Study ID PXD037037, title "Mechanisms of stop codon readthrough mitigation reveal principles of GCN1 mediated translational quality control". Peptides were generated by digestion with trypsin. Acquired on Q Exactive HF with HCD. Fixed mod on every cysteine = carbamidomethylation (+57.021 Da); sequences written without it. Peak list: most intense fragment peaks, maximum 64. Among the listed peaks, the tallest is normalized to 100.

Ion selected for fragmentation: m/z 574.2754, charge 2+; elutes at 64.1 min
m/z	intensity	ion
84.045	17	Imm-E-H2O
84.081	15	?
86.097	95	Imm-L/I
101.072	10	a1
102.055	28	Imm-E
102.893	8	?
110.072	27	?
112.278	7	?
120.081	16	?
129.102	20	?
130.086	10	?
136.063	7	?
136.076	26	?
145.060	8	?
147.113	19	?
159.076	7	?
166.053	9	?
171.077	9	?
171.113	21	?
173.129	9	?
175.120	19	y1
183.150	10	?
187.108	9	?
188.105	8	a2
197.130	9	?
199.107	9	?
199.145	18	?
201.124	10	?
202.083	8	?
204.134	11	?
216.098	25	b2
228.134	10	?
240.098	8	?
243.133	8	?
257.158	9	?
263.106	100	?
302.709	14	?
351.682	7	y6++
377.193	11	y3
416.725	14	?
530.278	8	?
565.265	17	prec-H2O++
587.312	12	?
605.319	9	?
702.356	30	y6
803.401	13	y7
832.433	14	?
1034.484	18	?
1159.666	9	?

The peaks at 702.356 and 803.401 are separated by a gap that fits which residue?
The residue matching the gap of 101.045 is threonine (T), residue mass 101.048.

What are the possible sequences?
QSETPLDMAR - near certain

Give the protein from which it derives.
Palmitoyltransferase (dhhc-14, H2KYE9, Caenorhabditis elegans), residues 224 to 233.